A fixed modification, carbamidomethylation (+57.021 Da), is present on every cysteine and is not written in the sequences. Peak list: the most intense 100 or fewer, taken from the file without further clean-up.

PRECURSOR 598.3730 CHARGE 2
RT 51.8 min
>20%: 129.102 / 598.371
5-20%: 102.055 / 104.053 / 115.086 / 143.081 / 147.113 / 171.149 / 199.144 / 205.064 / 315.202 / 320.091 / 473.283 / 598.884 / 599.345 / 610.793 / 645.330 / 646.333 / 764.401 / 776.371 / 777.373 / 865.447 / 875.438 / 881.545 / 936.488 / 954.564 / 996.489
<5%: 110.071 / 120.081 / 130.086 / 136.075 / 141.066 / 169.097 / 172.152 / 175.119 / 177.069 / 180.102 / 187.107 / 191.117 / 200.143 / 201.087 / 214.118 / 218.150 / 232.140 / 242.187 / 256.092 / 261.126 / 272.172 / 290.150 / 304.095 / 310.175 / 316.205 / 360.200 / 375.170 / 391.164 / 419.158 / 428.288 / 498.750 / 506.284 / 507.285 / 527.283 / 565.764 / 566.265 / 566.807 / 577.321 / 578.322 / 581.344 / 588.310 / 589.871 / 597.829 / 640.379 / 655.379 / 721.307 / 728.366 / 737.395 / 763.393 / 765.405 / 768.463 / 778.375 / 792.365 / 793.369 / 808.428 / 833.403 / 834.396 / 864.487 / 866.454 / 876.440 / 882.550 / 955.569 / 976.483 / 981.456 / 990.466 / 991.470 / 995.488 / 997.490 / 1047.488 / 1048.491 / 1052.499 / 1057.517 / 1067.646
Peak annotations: 598.371 p^2, 129.102 y1-H2O, 315.202 y3, 881.545 b8, 147.113 y1, 954.564 y9, 102.055 imm(E), 768.463 b7, 1067.646 y10, 882.550 b8 isotope, 130.086 y1-NH3, 955.569 y9 isotope, 655.379 b6, 218.150 y2, 242.187 b2, 316.205 y3 isotope, 428.288 y4
Sequences that fit:
1. KLAENVLIPAK: 99%
Precursor mass error: -1.8 ppm; Intensity explained: 38%; Bond coverage: 7 of 10; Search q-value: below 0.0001; Neutral mass: 1194.731 Da; Residues whose order the peaks leave open: A3-V6
Probably mixed in: M(ox)GDVMGDLQGR, 2+, precursor 597.76. Ions: 175.119 y1, 205.064 b2, 232.140 y2, 320.091 b3, 360.200 y3, 419.158 b4, 473.283 y4, 588.310 y5, 645.330 y6, 776.371 y7, 875.438 y8, 990.466 y9, 1047.488 y10

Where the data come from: Digestion: trypsin. Acquisition details: instrument Orbitrap Exploris 480, fragmentation HCD.